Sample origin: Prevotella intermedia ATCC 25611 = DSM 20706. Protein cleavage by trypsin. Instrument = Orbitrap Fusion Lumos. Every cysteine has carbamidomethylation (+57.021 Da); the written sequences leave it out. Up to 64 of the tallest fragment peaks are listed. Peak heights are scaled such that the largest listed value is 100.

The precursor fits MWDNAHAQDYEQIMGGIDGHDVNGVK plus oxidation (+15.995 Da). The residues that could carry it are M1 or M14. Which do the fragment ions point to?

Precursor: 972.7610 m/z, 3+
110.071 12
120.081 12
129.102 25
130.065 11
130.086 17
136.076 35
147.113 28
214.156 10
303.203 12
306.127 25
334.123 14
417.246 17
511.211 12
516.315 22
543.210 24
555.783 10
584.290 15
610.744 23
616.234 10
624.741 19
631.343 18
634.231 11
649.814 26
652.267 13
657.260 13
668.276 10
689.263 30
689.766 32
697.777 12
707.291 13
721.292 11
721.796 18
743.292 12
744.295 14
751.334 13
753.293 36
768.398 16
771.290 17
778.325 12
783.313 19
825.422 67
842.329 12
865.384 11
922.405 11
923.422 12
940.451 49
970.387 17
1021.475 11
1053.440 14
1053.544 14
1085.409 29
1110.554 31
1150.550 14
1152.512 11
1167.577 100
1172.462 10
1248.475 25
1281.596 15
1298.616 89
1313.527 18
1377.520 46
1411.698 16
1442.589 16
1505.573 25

Agreement with b12(2+) at 753.293, y13 at 1298.616 and b11 at 1377.520 is found for M1 but not for M14. Site = M1; peptide = M[+15.9949]WDNAHAQDYEQIMGGIDGHDVNGVK.

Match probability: 99%
Interpreted peaks: immonium H (110.071), y1-H2O (129.102), y1-NH3 (130.086), immonium Y (136.076), y1 (147.113), y3 (303.203), a2 (306.127), b2 (334.123), y4 (417.246), y5 (516.315), b9(2+) (543.210), y11(2+) (555.783), y12(2+) (584.290), b10-NH3(2+) (616.234), b10(2+) (624.741), y6 (631.343), b5 (634.231), y13(2+) (649.814), b11(2+) (689.263), b11(2+) 13C (689.766), b6-CH4SO (707.291), a6 (743.292), b12(2+) (753.293), y7 (768.398), b6 (771.290), b7-CH4SO (778.325), y8 (825.422), b7 (842.329), y9-NH3 (923.422), y9 (940.451), b8 (970.387), y10 (1053.544), b9 (1085.409), y11 (1110.554), y12-NH3 (1150.550), y12 (1167.577), b10 (1248.475), y13-NH3 (1281.596), y13 (1298.616), b11-CH4SO (1313.527), b11 (1377.520), y14 (1411.698), b12 (1505.573)